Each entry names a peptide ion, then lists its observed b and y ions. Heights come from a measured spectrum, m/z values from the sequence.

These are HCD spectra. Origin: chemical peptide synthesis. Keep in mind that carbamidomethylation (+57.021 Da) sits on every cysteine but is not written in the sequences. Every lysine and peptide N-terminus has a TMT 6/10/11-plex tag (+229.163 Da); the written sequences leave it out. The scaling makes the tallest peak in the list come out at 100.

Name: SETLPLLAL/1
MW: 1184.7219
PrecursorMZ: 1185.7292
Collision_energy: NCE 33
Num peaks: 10
316.223 1 y3
317.202 5 b1
446.245 17 b2
526.360 7 y5
547.292 63 b3
660.377 100 b4
757.429 13 b5
870.513 38 b6
983.597 29 b7
1054.635 14 b8

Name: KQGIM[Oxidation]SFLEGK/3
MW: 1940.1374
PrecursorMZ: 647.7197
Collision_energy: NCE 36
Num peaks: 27
294.218 11 b1++
338.216 2 y4++
358.247 14 b2++
376.276 19 y1
386.758 40 b3++
433.297 100 y2
443.300 66 b4++
516.817 29 b5++
560.333 29 b6++
562.340 100 y3
633.868 35 b7++
675.424 77 y4
690.410 19 b8++
715.487 7 b2
754.931 12 b9++
772.508 9 b3
783.442 3 b10++
822.492 36 y5
885.592 13 b4
909.524 43 y6
1032.628 2 b5
1056.560 6 y7
1119.660 3 b6
1226.665 1 y9
1266.728 2 b7
1354.724 2 y10
1565.876 7 b10

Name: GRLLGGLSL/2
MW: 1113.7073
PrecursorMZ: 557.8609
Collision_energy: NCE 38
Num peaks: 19
132.102 32 y1
219.134 100 y2
287.192 2 b1
332.218 2 y3
335.234 10 b4++
363.745 8 b5++
392.256 37 b6++
443.293 7 b2
446.261 1 y5
448.798 42 b7++
492.314 81 b8++
556.377 2 b3
559.345 1 y6
669.461 3 b4
726.482 3 b5
783.504 14 b6
828.530 2 y8
896.588 12 b7
983.620 4 b8

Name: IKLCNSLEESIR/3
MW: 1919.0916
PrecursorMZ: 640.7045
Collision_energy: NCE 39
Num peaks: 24
175.119 100 y1
288.203 10 y2
343.254 33 b1
350.760 39 b2++
375.235 51 y3
407.302 21 b3++
487.317 22 b4++
504.278 40 y4
544.339 32 b5++
587.855 67 b6++
633.320 17 y5
644.397 39 b7++
708.918 57 b8++
746.404 13 y6
773.439 34 b9++
789.430 25 y11++
813.596 2 b3
816.955 15 b10++
833.436 15 y7
873.497 14 b11++
947.479 11 y8
1107.510 14 y9
1174.702 1 b6
1220.594 10 y10

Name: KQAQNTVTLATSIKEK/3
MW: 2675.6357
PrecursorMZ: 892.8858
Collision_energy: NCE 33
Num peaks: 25
376.276 78 y1
488.334 11 y4++
505.318 22 y2
514.816 22 b5++
531.850 22 y5++
565.340 67 b6++
582.374 33 y6++
587.428 33 b1
614.874 78 b7++
617.892 22 y7++
665.398 100 b8++
674.434 22 y8++
721.940 44 b9++
724.958 11 y9++
757.459 67 b10++
786.524 11 b3
807.983 22 b11++
862.576 22 y3
882.038 11 y12++
975.660 11 y4
1045.615 11 y15++
1062.692 33 y5
1151.191 22 b15++
1163.740 33 y6
1234.777 33 y7

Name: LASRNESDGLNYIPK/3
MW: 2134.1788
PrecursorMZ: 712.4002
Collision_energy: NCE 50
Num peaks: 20
237.168 3 y2++
329.216 8 b4++
343.254 38 b1
376.276 56 y1
414.291 34 b2
450.759 5 b6++
473.328 100 y2
494.275 3 b7++
501.323 18 b3
551.788 37 b8++
580.299 17 b9++
636.841 3 b10++
657.424 6 b4
693.862 8 b11++
771.467 2 b5
900.510 3 b6
1102.569 19 b8
1159.590 6 b9
1272.675 1 b10
1386.718 3 b11